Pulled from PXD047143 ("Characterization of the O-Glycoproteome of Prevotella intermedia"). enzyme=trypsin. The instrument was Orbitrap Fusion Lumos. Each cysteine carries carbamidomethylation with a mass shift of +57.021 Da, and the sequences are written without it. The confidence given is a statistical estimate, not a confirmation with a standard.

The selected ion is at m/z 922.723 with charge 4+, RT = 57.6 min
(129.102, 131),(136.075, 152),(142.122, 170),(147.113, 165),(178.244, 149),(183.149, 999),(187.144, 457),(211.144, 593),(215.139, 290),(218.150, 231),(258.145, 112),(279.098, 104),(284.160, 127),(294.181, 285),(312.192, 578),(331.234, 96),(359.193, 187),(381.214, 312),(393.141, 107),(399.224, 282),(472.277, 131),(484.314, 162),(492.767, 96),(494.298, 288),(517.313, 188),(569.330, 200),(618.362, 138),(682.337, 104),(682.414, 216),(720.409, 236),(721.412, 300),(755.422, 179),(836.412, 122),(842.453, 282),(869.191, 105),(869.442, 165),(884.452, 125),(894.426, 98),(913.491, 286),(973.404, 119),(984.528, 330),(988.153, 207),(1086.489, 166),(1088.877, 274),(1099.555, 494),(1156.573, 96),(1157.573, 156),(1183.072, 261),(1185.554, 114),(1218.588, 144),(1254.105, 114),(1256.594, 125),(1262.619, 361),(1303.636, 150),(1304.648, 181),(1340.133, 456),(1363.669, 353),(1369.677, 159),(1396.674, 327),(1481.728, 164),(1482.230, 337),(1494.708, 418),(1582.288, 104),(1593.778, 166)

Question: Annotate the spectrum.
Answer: y1 at 147.113; y2 at 218.150; y3 at 331.234; y4 at 517.313; y5 at 618.362; y6 at 755.422; y7 at 842.453; y8 at 913.491; y9 at 984.528; y9^2 at 492.767; y10 at 1099.555; y11 at 1262.619; y12 at 1363.669; y12^2 at 682.337; y13 at 1494.708; y14 at 1593.778; y21^2 at 1183.072; y22^2 at 1218.588; y23^2 at 1254.105; y23^3 at 836.412; y25^2 at 1340.133; y26^2 at 1396.674; y28^2 at 1481.728; y28^3 at 988.153; y33^4 at 869.191; b2 at 215.139; b3 at 312.192; y1-18 at 129.102; b3-18 at 294.181; a2 at 187.144; internal PI-28 at 183.149; internal PI at 211.144; internal SIG at 258.145; internal YD at 279.098; internal TSIG at 359.193; internal PITS at 399.224; internal PITSIG at 569.330; immonium Y at 136.075; y33^4 M+1 at 869.442; y28^2 M+1 at 1482.230

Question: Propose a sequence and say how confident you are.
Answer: LTPITSIGIIGDAAGGWDKDIVMTYDAASHTWIAK (prob. 99%)